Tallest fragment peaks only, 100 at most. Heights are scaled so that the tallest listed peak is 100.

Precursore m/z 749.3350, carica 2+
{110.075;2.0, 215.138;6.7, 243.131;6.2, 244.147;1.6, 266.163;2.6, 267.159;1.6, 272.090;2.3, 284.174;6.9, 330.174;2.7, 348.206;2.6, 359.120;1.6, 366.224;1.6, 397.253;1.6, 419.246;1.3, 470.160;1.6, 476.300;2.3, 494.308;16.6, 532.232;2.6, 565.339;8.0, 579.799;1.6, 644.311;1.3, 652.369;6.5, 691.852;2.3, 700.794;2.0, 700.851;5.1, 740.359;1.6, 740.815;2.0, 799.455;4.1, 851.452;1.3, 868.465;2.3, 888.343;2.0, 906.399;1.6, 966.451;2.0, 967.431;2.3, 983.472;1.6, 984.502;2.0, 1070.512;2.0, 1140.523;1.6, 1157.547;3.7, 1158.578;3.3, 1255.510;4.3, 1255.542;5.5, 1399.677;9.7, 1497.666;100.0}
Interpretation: LESSDS[Phospho]FSAPLHK
ID confidence: almost certain, 98%
Mods: phosphorylation on S6; Monoisotopic mass: 1496.6548 Da; Precursor error: +0.4 ppm; Bond coverage: 8 of 12; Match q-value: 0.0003; Order not shown by the fragments: L1-E2, S3-D5, H12-K13
Peak assignments: 284.174 -> y2, 397.253 -> y3, 494.308 -> y4, 565.339 -> y5, 652.369 -> y6, 799.455 -> y7, 966.451 -> y8, 1255.542 -> y11, 243.131 -> b2, 532.232 -> b5, 266.163 -> y2-H2O, 476.300 -> y4-H2O, 868.465 -> y8-H3PO4, 1070.512 -> y10-H3PO4, 1157.547 -> y11-H3PO4, 906.399 -> b9-H3PO4, 215.138 -> a2, 740.815 -> parent-NH3 2+, 1497.666 -> parent, 348.206 -> internal-PLH

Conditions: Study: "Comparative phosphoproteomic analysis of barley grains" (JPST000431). Sample conditions: organism: Hordeum vulgare; material: seed embryo; extract: phosphopeptide enrichment (HAMMOC). Enzyme used for proteolysis: trypsin. Instrument = TripleTOF 5600.